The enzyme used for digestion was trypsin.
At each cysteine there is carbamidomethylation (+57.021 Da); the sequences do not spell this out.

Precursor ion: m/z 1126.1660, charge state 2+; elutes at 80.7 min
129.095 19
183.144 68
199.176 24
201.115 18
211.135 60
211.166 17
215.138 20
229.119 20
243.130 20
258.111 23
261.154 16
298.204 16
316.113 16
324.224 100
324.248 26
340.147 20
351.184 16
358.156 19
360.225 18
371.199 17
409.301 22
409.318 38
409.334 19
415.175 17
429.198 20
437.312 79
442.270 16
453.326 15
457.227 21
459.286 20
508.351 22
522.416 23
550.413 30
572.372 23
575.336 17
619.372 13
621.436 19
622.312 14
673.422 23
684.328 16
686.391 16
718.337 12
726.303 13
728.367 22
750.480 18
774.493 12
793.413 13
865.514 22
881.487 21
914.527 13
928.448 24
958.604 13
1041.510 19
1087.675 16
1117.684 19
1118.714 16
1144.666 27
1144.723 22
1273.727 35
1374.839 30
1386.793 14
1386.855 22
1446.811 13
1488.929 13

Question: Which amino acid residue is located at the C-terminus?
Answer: Lysine, symbol K.

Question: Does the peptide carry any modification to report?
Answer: No, nothing to report.

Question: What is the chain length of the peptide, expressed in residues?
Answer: Its length is 21 residues.

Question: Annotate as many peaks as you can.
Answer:
b3	324.224
b4	437.312
a2	183.144
a4	409.318
y12	1273.727
b5	550.413
y11	1144.666
int. GEA	258.111
y6	673.422
y5	572.372
b8	865.514
y4	459.286
int. IAED	429.198
b6	621.436
y3	360.225
b7	750.480
int. GEAL	371.199
y4-NH3	442.270
y2	261.154
int. AED	316.113
y10	1087.675
y13	1386.793
y9	958.604
y7	774.493

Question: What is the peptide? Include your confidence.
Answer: PLLIIAEDIEGEALTTLVVNK
Match probability: 0.99
Could also be: none close

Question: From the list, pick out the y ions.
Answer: y2, y3, y4, y5, y6, y7, y9, y10, y11, y12 and y13.

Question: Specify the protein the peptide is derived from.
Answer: Chaperonin GroEL (groEL, P42383, Helicobacter pylori), residues 245 to 265.